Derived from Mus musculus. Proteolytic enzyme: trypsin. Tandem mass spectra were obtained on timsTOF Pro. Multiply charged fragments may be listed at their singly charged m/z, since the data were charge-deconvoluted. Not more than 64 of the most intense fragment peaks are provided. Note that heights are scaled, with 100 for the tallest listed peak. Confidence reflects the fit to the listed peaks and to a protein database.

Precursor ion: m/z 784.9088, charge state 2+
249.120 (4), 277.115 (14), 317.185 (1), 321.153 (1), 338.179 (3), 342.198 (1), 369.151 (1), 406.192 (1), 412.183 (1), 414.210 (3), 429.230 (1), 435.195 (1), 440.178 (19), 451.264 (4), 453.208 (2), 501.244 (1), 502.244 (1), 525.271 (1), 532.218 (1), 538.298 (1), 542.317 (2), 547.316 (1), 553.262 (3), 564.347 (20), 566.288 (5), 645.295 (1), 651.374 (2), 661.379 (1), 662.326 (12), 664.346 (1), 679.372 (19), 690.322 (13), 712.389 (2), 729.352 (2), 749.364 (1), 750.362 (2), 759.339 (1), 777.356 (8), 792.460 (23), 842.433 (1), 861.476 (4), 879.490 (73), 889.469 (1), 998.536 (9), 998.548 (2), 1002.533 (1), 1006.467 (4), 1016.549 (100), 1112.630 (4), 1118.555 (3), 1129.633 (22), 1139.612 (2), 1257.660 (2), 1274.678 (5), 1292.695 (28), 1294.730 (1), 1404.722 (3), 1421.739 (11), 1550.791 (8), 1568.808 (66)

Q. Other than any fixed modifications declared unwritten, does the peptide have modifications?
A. Nope.

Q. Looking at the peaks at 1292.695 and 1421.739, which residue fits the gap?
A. The difference is 129.044, which corresponds to glutamate (E), residue mass 129.043.

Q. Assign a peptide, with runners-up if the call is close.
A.
  FEYLHSLDLIYR: 0.99

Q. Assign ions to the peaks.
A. 1016.55 -> y8 | 879.49 -> y7 | 1568.81 -> precursor | 1292.70 -> y10 | 792.46 -> y6 | 1129.63 -> y9 | 564.35 -> y4 | 440.18 -> b3 | 679.37 -> y5 | 277.12 -> b2 | 690.32 -> b5 | 662.33 -> a5 | 1421.74 -> y11 | 998.54 -> y8-H2O | 777.36 -> b6 | 1274.68 -> y10-H2O | 451.26 -> y3 | 249.12 -> a2 | 861.48 -> y7-H2O | 414.21 -> internal YLH | 1118.56 -> b9 | 338.18 -> y2 | 1404.72 -> y11-NH3 | 553.26 -> b4 | 453.21 -> internal HSLD | 321.15 -> y2-NH3 | 501.24 -> internal YLHS | 342.20 -> internal LDL | 547.32 -> y4-NH3 | 412.18 -> a3 | 429.23 -> internal SLDL | 525.27 -> a4 | 759.34 -> b6-H2O | 749.36 -> a6

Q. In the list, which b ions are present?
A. b2, b3, b4, b5, b6 and b9.

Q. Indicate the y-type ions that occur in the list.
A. y2, y3, y4, y5, y6, y7, y8, y9, y10 and y11.